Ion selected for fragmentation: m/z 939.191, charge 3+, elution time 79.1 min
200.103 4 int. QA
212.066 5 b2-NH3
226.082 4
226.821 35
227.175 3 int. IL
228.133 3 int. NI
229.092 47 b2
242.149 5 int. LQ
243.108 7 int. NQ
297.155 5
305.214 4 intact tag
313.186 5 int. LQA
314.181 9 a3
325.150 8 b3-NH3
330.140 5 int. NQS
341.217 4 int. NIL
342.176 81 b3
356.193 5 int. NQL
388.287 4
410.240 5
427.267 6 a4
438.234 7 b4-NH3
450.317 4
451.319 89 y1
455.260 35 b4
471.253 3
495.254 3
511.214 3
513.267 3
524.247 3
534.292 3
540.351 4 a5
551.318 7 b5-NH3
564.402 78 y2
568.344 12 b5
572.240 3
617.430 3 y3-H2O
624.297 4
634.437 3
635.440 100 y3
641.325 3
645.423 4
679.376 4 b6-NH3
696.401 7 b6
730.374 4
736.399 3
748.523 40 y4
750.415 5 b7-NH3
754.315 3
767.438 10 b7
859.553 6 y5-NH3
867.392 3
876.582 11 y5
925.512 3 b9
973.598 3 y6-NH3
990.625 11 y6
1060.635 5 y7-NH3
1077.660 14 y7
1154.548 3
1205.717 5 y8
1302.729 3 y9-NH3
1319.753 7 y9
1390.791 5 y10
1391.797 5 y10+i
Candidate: NNILLQAGTSTLAQANQSNQLALK(tmtpro) (very strong, 99%)
PTMs: a TMTpro tag on K24
Chemical formula: C114[13C]7H208N34[15N]2O40
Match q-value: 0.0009
Order taken from the database: G8-T9, S10-Q14

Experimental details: The protease used was trypsin. Acquisition was done on Orbitrap Fusion Lumos.